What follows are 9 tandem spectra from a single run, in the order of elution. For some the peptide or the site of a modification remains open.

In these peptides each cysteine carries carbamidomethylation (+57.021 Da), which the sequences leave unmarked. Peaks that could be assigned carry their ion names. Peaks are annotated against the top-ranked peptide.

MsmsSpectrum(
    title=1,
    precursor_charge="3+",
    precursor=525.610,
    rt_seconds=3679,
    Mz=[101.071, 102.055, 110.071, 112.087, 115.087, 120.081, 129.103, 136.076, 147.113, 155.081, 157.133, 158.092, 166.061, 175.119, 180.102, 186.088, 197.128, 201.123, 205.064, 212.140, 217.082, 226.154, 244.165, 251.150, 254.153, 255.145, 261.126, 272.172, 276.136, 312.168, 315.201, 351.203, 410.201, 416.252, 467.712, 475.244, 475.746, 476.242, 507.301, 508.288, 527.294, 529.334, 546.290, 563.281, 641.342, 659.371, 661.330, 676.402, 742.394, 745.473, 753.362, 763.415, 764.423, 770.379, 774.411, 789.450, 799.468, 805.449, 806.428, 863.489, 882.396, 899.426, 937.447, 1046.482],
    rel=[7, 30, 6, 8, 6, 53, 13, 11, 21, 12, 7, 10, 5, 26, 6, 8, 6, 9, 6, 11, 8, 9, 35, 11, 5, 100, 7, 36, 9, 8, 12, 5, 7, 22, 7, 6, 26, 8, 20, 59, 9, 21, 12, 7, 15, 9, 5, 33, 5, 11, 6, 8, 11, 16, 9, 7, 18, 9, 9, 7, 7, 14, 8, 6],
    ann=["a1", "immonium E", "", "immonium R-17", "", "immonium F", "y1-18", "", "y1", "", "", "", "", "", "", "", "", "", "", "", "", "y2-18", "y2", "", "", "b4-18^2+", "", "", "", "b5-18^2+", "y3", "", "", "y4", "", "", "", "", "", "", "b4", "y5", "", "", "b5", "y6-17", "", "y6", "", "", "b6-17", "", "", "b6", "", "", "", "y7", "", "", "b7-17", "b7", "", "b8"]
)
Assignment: QRLENEEFLTAPK
Assignment confidence: weak
Other candidates: QRIENEEFLTAPK (weak)
I/L variants: identical fragment masses.

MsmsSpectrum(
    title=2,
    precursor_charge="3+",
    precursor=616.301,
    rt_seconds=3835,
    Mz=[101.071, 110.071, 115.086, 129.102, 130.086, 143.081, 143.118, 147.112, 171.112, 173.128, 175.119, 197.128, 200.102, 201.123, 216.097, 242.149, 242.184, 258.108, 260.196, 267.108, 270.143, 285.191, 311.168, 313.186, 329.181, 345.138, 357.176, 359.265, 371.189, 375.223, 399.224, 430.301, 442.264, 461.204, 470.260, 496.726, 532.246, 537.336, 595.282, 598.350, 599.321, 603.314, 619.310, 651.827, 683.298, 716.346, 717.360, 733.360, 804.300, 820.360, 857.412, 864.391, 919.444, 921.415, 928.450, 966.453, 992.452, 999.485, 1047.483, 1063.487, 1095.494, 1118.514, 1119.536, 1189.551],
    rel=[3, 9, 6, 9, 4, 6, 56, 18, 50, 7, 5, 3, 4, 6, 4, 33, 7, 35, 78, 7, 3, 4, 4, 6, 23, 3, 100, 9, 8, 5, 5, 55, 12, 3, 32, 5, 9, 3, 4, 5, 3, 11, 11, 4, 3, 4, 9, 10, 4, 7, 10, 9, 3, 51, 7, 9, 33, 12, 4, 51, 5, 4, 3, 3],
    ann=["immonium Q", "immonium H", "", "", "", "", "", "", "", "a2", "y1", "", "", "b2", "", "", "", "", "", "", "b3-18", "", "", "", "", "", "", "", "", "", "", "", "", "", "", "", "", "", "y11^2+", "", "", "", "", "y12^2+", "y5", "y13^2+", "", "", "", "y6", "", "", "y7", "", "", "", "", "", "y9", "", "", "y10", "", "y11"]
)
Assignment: LSSQELAAGAVHEDYTR
Assignment confidence: strong
Other candidates: none close
Backbone bonds with an ion: 10 of 16
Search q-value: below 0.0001

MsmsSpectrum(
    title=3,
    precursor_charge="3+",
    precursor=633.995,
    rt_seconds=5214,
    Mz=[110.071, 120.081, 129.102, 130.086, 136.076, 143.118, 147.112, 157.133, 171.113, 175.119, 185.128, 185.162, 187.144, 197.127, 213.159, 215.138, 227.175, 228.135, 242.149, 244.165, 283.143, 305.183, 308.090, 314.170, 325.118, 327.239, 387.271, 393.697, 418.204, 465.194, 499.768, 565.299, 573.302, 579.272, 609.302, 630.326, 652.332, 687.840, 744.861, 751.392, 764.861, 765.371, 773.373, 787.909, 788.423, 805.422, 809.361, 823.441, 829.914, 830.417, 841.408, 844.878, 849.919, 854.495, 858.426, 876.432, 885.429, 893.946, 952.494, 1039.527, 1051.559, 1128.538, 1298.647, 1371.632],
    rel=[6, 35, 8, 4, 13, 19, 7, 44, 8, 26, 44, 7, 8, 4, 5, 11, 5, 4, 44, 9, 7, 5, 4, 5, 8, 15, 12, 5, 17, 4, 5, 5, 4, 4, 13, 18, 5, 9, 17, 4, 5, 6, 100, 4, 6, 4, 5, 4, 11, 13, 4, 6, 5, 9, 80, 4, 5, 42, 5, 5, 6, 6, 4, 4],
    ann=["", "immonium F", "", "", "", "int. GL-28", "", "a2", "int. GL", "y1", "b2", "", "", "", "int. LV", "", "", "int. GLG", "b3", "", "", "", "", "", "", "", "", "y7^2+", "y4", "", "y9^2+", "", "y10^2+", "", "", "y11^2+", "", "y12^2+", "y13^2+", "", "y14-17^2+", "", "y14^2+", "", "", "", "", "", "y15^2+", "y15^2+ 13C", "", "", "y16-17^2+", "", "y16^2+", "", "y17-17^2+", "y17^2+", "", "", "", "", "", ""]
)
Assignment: IAGLGNDNFLVRPDGADR
Assignment confidence: very strong
Other candidates: none close
Backbone bonds with an ion: 12 of 17
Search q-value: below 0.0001

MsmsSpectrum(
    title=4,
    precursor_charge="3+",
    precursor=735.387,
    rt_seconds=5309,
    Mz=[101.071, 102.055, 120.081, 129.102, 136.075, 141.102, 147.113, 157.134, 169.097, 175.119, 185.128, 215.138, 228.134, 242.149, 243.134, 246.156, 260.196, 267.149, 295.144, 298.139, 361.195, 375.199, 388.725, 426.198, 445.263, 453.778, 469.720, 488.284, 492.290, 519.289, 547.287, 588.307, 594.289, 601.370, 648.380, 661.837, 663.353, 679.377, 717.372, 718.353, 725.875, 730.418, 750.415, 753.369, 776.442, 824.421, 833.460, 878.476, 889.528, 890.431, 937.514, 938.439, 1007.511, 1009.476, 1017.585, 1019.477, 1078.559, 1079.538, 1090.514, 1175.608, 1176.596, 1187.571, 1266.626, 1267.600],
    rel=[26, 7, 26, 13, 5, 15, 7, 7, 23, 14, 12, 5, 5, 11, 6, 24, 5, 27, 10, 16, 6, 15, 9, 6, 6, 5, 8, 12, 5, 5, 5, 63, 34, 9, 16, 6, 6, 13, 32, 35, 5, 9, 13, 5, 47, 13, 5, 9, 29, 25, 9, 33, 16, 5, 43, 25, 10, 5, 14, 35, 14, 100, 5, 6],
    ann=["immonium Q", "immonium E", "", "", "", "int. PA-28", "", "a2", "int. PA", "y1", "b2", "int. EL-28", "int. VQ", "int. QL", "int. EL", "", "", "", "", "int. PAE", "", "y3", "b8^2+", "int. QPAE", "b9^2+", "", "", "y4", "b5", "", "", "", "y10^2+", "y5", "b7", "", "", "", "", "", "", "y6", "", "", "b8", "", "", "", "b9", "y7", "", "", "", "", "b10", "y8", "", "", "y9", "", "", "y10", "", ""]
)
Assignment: LAVAHGVQLQPAECELLAER
Assignment confidence: very strong
Other candidates: none close
Backbone bonds with an ion: 14 of 19
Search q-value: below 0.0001
Likely co-fragmented peptide: FFPAEQAGGAAYLK, 2+, precursor 735.38. Ions: 147.11 (y1), 260.20 (y2), 295.14 (b2), 679.38 (y7), 750.42 (y8), 878.48 (y9), 1007.51 (y10), 1078.56 (y11), 1175.61 (y12)

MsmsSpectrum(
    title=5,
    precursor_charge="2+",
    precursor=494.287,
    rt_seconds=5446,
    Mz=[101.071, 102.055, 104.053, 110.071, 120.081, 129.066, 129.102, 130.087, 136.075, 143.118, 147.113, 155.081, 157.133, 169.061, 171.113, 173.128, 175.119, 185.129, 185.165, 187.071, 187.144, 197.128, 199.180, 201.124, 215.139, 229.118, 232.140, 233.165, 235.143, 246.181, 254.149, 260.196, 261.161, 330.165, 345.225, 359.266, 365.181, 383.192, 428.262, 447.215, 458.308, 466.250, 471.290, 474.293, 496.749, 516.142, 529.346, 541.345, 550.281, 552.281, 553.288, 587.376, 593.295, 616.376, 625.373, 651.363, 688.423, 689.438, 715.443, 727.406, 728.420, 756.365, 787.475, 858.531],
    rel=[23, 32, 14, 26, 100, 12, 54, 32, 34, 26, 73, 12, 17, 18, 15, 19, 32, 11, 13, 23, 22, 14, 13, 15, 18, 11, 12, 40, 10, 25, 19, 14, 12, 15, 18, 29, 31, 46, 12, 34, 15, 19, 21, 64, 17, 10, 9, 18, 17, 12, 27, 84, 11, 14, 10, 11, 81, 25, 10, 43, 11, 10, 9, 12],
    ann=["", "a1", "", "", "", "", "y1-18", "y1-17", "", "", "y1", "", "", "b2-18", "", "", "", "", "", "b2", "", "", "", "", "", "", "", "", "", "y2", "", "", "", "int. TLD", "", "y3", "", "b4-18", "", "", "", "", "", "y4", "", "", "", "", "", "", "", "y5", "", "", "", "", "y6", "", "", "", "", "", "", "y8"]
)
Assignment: EGLTLDLVK
Assignment confidence: very strong
Other candidates: none close
Backbone bonds with an ion: 8 of 8
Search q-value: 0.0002

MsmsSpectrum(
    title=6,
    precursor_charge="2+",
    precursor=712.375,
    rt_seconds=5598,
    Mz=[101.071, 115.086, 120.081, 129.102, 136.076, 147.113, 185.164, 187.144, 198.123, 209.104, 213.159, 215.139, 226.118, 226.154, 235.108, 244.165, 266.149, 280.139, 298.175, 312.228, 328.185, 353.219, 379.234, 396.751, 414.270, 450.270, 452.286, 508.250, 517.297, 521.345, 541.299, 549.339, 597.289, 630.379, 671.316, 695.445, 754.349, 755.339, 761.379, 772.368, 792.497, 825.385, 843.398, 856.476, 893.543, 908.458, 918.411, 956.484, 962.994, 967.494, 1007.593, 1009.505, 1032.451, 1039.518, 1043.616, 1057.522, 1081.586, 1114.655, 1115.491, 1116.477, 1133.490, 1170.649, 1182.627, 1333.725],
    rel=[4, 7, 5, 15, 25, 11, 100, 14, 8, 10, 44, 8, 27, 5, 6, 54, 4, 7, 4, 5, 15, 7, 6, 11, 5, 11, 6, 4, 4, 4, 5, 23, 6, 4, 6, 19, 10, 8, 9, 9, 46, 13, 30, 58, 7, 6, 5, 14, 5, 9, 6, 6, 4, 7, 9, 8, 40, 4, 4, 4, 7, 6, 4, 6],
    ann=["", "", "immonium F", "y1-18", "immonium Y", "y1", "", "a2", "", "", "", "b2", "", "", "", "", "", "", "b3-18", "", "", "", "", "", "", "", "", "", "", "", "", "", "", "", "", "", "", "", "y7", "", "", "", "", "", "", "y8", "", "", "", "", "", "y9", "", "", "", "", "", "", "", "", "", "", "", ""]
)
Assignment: TITVTFPADYPAK
Assignment confidence: moderate
Other candidates: TITVTFPADYAPK (very weak)
The peaks leave doubt about the order of one residue pair.
Likely co-fragmented peptide: LVDFSNKYYNTPPAIAVPK, 3+, precursor 713.05. Ions: 213.16 (b2), 244.17 (y2), 328.19 (b3), 414.27 (y4), 695.45 (y7), 792.50 (y8), 893.54 (y9), 1007.59 (y10), 1170.65 (y11)

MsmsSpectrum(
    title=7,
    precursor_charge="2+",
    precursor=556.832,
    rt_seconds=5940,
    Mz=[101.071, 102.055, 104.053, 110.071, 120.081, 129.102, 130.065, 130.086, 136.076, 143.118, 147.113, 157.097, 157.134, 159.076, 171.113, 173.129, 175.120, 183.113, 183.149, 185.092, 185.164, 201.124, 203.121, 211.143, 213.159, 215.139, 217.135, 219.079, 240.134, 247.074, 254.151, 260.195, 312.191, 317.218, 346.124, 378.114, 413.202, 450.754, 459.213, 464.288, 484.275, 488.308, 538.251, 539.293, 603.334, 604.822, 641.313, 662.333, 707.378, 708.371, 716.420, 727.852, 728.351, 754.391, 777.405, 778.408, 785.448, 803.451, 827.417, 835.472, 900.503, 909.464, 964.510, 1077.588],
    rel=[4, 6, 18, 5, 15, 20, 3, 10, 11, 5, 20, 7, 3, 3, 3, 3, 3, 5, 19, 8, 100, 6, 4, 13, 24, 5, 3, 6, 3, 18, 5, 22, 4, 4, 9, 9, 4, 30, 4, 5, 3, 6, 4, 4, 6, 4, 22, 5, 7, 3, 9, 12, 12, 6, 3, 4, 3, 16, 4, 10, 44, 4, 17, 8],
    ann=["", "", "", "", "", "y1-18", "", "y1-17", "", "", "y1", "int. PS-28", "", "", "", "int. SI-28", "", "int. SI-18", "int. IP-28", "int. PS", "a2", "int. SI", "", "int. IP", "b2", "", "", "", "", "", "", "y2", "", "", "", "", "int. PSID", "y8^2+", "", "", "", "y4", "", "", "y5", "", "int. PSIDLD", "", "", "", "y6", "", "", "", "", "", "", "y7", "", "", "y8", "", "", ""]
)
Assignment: VIPSIDLDIK
Assignment confidence: very strong
Other candidates: none close
Backbone bonds with an ion: 7 of 9
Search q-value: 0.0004
Likely co-fragmented peptide: LVMDMIEKNEFGLK, 3+, precursor 556.29. Ions: 317.22 (y3), 464.29 (y4), 964.51 (y8), 1077.59 (y9)

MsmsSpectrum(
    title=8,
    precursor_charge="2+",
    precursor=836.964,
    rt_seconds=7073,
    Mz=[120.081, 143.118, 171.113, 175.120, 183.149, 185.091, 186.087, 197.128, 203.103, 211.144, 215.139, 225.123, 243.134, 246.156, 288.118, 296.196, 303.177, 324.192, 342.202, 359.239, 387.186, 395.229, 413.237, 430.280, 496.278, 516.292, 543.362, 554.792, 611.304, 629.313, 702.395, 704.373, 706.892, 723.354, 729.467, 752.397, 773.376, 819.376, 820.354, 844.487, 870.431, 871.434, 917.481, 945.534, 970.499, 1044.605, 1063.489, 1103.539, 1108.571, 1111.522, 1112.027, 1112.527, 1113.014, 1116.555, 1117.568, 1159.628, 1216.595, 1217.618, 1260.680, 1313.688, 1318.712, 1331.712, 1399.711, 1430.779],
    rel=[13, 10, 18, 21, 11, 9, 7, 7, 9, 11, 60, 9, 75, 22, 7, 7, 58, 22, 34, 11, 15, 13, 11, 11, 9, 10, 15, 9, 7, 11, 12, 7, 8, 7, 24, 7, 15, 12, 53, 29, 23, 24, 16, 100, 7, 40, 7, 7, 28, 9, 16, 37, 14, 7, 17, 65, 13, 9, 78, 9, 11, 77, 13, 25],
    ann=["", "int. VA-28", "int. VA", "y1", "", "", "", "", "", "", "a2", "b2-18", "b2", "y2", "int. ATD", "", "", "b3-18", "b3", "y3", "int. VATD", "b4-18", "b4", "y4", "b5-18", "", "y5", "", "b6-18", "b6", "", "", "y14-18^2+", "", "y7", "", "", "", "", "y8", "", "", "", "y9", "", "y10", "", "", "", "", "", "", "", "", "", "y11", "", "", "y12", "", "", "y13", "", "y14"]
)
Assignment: EIVATDVTDSVLAIAR
Assignment confidence: very strong
Other candidates: none close
Backbone bonds with an ion: 13 of 15
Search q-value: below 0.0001

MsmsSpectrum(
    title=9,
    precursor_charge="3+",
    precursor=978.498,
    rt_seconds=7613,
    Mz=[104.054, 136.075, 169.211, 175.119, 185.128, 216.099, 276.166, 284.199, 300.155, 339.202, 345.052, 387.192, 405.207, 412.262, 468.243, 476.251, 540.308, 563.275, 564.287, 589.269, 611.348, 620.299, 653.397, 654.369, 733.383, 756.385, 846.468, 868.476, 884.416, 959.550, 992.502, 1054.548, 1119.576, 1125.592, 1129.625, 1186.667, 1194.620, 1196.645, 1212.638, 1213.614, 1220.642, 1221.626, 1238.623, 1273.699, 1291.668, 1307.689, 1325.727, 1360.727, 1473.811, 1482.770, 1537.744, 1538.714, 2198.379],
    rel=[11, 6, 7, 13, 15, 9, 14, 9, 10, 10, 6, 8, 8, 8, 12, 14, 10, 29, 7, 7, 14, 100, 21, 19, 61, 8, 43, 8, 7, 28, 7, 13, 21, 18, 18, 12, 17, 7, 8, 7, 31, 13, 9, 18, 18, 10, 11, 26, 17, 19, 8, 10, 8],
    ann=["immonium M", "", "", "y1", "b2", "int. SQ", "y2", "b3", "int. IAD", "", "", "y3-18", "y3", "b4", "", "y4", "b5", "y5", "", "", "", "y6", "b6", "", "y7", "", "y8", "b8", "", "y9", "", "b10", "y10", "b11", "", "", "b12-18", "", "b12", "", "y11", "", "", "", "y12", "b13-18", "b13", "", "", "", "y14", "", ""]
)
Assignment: IAVQQLSQADASIADMATCIIIGSAETR
Assignment confidence: very strong
Other candidates: none close
Backbone bonds with an ion: 23 of 27
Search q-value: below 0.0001

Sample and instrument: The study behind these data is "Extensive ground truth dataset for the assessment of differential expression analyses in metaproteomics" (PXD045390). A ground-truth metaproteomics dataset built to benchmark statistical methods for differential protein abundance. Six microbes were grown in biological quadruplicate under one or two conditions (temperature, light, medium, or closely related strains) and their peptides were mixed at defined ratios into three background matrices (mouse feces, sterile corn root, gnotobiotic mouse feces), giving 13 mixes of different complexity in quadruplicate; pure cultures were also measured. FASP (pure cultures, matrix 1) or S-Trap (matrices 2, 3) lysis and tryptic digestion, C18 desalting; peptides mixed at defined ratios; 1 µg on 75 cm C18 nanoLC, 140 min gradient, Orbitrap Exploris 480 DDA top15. Protein digestion was performed with trypsin. MS2 spectra: HCD, acquired on Orbitrap Exploris 480.